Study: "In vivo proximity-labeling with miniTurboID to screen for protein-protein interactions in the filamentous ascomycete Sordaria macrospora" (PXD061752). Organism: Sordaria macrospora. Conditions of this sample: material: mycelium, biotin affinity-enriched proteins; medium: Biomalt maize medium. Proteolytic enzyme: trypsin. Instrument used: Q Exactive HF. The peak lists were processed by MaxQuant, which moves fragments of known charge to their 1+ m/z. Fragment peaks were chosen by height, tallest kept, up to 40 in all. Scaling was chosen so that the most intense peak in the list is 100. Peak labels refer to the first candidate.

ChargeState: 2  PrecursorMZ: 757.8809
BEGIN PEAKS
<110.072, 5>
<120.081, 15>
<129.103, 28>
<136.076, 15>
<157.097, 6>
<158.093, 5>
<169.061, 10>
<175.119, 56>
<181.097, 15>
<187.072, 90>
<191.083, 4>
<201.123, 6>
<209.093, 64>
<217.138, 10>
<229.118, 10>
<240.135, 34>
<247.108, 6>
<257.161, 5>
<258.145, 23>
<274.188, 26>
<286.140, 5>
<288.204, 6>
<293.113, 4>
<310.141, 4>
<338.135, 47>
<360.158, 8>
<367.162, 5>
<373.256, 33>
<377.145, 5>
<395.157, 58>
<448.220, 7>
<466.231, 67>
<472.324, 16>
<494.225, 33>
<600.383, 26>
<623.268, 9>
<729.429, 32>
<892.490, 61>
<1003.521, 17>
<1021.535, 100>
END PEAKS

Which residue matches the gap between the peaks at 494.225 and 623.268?
Subtraction gives 129.043, which matches the residue mass of glutamate (E) (129.043).

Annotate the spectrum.
internal-GV-CO: 129.103
Y immonium: 136.076
internal-GV: 157.097
y1-NH3: 158.093
internal-EG-H2O: 169.061
y1: 175.119
a2: 181.097
internal-EG: 187.072
b2-H2O: 191.083
internal-VE-CO: 201.123
b2: 209.093
internal-VE: 229.118
y2-NH3: 257.161
y2: 274.188
internal-EGV: 286.140
internal-EY: 293.113
a3: 310.141
b3: 338.135
a4: 367.162
y3: 373.256
b4-H2O: 377.145
b4: 395.157
a5: 466.231
y4: 472.324
b5: 494.225
y5: 600.383
b6: 623.268
y6: 729.429
y7: 892.490
y8-H2O: 1003.521
y8: 1021.535

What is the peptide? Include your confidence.
  (-17.03)-QPEGVEYEQVVVR: very strong

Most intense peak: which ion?
m/z 1021.535 represents y8, namely the last 8 residues (EYEQVVVR), charge 1+.

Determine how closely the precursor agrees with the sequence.
Compared with the calculated m/z (757.8779), the error amounts to +3.9 ppm.

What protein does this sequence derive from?
Dolichyl-diphosphooligosaccharide--protein glycosyltransferase subunit 1 (SMACR_05819, A0A8S8ZKJ2), residues 390 to 402.